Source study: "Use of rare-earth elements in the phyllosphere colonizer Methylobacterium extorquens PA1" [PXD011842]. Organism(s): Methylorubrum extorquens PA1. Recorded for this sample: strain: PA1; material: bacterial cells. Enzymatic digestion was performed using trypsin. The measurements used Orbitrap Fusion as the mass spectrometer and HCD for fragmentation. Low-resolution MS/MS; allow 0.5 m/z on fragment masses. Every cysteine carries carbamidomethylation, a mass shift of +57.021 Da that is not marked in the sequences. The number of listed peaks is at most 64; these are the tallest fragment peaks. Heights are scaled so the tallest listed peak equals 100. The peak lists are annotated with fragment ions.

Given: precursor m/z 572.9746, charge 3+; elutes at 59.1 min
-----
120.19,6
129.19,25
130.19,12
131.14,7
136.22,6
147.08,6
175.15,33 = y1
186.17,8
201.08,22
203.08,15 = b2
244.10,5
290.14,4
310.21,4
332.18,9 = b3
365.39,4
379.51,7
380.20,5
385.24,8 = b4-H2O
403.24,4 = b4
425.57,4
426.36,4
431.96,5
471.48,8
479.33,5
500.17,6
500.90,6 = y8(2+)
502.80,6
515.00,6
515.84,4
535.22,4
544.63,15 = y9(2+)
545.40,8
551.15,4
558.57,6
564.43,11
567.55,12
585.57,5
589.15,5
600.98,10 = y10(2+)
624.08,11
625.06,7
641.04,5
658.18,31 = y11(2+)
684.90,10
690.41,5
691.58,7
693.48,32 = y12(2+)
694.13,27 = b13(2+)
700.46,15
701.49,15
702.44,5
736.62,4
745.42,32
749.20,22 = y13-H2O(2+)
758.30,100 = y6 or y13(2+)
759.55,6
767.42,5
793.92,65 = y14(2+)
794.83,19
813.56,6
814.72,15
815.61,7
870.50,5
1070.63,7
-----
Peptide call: MAEANISIESIVQRR
Assignment confidence: 0.99
Explained intensity: 48% | Bonds covered: 9 of 14 | Neutral mass: 1715.902 Da | Stretches of unproven order: I8-Q13